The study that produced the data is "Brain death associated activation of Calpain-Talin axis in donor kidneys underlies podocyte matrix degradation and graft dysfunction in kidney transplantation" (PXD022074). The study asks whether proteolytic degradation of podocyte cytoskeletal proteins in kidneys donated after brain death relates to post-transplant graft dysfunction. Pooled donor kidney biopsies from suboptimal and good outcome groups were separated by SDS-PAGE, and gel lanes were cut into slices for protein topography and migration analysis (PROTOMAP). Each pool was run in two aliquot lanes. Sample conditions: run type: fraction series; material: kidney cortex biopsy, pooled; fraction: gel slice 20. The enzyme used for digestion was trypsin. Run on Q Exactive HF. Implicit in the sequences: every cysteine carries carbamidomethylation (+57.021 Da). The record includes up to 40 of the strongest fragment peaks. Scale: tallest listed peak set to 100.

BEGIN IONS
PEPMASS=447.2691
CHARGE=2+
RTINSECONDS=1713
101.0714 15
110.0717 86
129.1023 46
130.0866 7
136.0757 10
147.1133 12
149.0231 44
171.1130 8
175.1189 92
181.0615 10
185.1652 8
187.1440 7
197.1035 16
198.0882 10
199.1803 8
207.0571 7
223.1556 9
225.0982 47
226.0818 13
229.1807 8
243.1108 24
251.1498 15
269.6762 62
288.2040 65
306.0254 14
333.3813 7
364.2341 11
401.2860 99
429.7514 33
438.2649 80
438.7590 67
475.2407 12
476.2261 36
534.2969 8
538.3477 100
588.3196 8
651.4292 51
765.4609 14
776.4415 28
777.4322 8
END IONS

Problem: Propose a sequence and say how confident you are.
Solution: QNIHLIR
P(correct): 0.99
Next best: none found

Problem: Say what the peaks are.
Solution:
mz,ion
101.07,a_1
110.07,immonium H
175.12,y_1
223.16,internal IH-CO
225.10,b_2-H2O
226.08,b_2-NH3
243.11,b_2
251.15,internal IH
269.68,y_4^2+
288.20,y_2
364.23,internal IHL
401.29,y_3
438.26,prec-H2O^2+
438.76,prec-NH3^2+
475.24,b_4-H2O
476.23,b_4-NH3
538.35,y_4
588.32,b_5-H2O
651.43,y_5
765.46,y_6

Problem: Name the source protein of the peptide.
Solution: Probable ribosome biogenesis protein RLP24 (RSL24D1, Q9UHA3), residues 129 to 135.